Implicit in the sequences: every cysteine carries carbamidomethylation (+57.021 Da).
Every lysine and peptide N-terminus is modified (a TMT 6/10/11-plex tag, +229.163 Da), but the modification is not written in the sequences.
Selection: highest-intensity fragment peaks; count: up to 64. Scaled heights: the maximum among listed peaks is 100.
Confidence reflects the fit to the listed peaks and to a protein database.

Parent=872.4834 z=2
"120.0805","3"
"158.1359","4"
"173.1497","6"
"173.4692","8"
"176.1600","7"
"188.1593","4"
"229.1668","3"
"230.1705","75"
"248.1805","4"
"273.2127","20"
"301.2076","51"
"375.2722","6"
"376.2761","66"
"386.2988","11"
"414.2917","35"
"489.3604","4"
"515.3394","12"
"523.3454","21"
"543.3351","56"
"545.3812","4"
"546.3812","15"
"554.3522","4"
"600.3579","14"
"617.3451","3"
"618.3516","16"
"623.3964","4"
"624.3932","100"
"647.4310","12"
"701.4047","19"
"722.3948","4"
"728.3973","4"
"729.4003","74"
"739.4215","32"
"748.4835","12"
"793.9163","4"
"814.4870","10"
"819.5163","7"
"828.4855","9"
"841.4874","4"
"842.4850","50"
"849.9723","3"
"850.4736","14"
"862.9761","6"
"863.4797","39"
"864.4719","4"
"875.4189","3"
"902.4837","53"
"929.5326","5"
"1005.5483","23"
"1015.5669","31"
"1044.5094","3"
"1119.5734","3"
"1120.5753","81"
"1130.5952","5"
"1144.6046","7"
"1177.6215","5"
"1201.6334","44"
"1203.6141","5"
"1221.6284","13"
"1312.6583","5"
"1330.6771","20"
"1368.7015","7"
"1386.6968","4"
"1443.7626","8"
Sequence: ALEGEIYDTFK
Chance of being right: 99%
Mods: only the fixed ones
Elemental formula: C75[13C]8H128N14[15N]2O24
Intensity explained: 83%
Bonds covered: 10 of 10
Protein match: Protein disulfide-isomerase (PDI, O48949)
Taxon: Chlamydomonas reinhardtii
What each peak is:
"120.0805","3" [immonium F]
"158.1359","4" [unknown]
"173.1497","6" [unknown]
"173.4692","8" [unknown]
"176.1600","7" [unknown]
"188.1593","4" [unknown]
"229.1668","3" [unknown]
"230.1705","75" [intact tag]
"248.1805","4" [unknown]
"273.2127","20" [a1]
"301.2076","51" [b1]
"375.2722","6" [unknown]
"376.2761","66" [y1]
"386.2988","11" [a2]
"414.2917","35" [b2]
"489.3604","4" [unknown]
"515.3394","12" [a3]
"523.3454","21" [y2]
"543.3351","56" [b3]
"545.3812","4" [unknown]
"546.3812","15" [unknown]
"554.3522","4" [unknown]
"600.3579","14" [b4]
"617.3451","3" [unknown]
"618.3516","16" [unknown]
"623.3964","4" [unknown]
"624.3932","100" [y3]
"647.4310","12" [unknown]
"701.4047","19" [a5]
"722.3948","4" [unknown]
"728.3973","4" [unknown]
"729.4003","74" [b5]
"739.4215","32" [y4]
"748.4835","12" [unknown]
"793.9163","4" [unknown]
"814.4870","10" [a6]
"819.5163","7" [unknown]
"828.4855","9" [unknown]
"841.4874","4" [unknown]
"842.4850","50" [b6]
"849.9723","3" [unknown]
"850.4736","14" [unknown]
"862.9761","6" [unknown]
"863.4797","39" [precursor-H2O^2]
"864.4719","4" [unknown]
"875.4189","3" [unknown]
"902.4837","53" [y5]
"929.5326","5" [unknown]
"1005.5483","23" [b7]
"1015.5669","31" [y6]
"1044.5094","3" [unknown]
"1119.5734","3" [unknown]
"1120.5753","81" [b8]
"1130.5952","5" [unknown]
"1144.6046","7" [y7]
"1177.6215","5" [unknown]
"1201.6334","44" [y8]
"1203.6141","5" [b9-H2O]
"1221.6284","13" [b9]
"1312.6583","5" [y9-H2O]
"1330.6771","20" [y9]
"1368.7015","7" [b10]
"1386.6968","4" [unknown]
"1443.7626","8" [y10]

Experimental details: The origin of the sample is Chlamydomonas reinhardtii. Sample details: material: extracellular vesicles from culture medium. Digestion was done with trypsin. Spectra were recorded on Orbitrap Fusion using HCD fragmentation.